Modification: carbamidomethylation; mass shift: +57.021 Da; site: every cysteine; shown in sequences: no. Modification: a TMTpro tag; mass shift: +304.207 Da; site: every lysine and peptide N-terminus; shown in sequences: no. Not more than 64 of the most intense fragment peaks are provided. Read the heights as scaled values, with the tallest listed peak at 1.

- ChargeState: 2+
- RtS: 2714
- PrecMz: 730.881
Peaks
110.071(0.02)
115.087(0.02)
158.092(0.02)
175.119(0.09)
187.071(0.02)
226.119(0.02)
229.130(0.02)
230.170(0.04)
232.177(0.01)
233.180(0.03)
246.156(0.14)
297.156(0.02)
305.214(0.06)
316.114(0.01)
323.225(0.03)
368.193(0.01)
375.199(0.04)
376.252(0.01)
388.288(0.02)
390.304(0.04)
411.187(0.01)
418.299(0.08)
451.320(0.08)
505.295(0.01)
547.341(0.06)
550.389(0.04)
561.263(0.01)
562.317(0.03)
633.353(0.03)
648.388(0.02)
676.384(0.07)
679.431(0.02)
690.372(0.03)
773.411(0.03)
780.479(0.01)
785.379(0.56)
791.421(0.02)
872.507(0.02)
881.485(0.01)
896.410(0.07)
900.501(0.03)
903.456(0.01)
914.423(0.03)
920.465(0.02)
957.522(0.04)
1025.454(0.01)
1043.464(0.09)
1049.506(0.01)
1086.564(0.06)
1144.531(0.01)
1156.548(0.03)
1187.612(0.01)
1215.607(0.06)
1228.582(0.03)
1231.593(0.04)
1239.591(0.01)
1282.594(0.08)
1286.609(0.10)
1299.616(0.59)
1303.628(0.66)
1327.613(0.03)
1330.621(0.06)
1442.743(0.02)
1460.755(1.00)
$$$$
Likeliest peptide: IEEE[Dehydrated]LGEEAR [90%]
PTMs: dehydration on E4
Formula: C56[13C]7H102N14[15N]2O23
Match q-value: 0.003
From protein: Gamma-enolase (Eno2, P07323)
Residues: 413-422
Neutral mass: 1459.747 Da
Order taken from the database: E4-L5
Peaks accounted for:
m/z 158.092: y1-NH3+
m/z 175.119: y1+
m/z 229.130: y2-NH3+
m/z 246.156: y2+
m/z 305.214: intact tag
m/z 316.114: int GEE
m/z 375.199: y3+
m/z 390.304: a1+
m/z 411.187: int EE[Dehydrated]LG
m/z 418.299: b1+
m/z 547.341: b2+
m/z 561.263: y5+
m/z 648.388: a3+
m/z 676.384: b3+
m/z 785.379: y7+
m/z 872.507: a5+
m/z 896.410: y8-H2O+
m/z 900.501: b5+
m/z 914.423: y8+
m/z 957.522: b6+
m/z 1025.454: y9-H2O+
m/z 1043.464: y9+
m/z 1086.564: b7+
m/z 1187.612: a8+
m/z 1215.607: b8+
m/z 1460.755: parent+

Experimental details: Organism(s): Rattus norvegicus. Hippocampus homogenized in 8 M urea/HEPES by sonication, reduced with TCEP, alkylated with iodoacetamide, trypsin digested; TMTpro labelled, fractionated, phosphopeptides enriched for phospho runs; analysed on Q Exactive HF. Conditions of this sample: material: hippocampus; time: aged (70 weeks old at start); tmt mix: ethanol gavage and water gavage rats; fraction: 5. Protease for the digest: trypsin. Spectra from Q Exactive HF.